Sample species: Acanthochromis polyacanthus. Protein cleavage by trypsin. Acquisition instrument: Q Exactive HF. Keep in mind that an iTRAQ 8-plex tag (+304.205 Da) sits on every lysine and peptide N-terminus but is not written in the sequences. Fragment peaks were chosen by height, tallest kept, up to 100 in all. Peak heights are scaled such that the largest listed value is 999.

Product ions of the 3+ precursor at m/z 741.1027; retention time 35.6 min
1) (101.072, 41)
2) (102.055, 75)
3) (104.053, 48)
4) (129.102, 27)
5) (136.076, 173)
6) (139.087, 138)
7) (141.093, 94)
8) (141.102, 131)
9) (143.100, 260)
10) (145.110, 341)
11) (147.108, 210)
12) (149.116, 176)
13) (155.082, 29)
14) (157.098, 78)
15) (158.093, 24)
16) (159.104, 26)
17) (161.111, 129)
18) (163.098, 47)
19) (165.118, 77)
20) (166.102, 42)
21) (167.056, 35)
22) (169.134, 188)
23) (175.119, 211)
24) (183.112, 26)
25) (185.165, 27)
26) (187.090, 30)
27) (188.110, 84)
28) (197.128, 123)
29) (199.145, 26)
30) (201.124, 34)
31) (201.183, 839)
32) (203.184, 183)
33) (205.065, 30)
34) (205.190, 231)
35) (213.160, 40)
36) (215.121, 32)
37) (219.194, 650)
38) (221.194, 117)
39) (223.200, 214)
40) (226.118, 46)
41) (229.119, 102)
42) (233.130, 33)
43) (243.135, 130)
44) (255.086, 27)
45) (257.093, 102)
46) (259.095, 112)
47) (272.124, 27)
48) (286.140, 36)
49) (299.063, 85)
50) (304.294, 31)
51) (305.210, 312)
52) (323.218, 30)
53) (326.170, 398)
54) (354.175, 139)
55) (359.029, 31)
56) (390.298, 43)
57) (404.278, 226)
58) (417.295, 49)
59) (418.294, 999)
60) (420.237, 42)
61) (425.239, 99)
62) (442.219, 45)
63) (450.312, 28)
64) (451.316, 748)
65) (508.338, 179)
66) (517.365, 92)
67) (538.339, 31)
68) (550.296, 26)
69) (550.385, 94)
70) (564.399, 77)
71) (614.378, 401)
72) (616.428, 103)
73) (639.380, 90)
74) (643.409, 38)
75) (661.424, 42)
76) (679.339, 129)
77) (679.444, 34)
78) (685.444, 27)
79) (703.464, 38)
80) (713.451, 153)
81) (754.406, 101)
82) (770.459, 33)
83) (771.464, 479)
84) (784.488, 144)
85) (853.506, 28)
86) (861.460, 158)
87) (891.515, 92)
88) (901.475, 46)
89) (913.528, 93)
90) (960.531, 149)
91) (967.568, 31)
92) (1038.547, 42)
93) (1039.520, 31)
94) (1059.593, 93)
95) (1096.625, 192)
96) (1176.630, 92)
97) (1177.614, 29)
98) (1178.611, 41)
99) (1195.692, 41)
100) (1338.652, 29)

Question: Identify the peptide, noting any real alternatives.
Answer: LPGAQPVEVLEAVYK
Estimated confidence: 99%

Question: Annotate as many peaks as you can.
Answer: 101.072 = immonium Q; 102.055 = immonium E; 136.076 = immonium Y; 226.118 = internal PGA; 305.210 = tag ion; 326.170 = internal PVE; 354.175 = internal PGAQ; 390.298 = a1+; 418.294 = b1+; 425.239 = internal PVEV; 451.316 = y1+; 550.296 = internal PGAQPV; 614.378 = y2+; 643.409 = b4+; 713.451 = y3+; 771.464 = b5+; 784.488 = y4+; 913.528 = y5+; 1096.625 = b8+; 1195.692 = b9+

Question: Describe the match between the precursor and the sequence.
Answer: theoretical_mz=741.1066; error=-5.2 ppm.

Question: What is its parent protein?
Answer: E1 ubiquitin-activating enzyme (A0A3Q1GLA4), residues 679 to 693 (shared; other genes: 1).

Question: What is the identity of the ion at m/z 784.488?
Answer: m/z 784.488 corresponds to y4+, i.e. the last 4 residues (AVYK), charge 1+.